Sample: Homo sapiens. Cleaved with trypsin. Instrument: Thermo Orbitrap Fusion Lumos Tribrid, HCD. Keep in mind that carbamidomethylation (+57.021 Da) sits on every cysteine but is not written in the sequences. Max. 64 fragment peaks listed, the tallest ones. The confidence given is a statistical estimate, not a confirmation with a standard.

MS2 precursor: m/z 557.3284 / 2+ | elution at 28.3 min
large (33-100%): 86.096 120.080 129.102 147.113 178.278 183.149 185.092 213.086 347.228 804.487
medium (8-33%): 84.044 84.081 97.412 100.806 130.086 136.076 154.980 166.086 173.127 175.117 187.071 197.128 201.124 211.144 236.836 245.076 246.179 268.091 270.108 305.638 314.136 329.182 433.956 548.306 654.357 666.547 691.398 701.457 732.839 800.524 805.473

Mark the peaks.
immonium L/I 86.096
b2 213.086
y1 147.113
a2 185.092
y1-H2O 129.102
y3 347.228
y1-NH3 130.086
immonium Q-NH3 84.044
immonium K-NH3 84.081
y7 800.524
b3 314.136
internal TVQ 329.182
y2 246.179
y6 701.457

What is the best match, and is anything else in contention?
PDTVQLLTVK
Reliability: confident, 99%
Could also be: none in contention

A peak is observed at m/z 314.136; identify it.
The ion observed at m/z 314.136 is b3. It represents the first 3 residues (PDT), charge 1+.

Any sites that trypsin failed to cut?
No site was missed.

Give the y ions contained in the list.
y1, y2, y3, y6 and y7.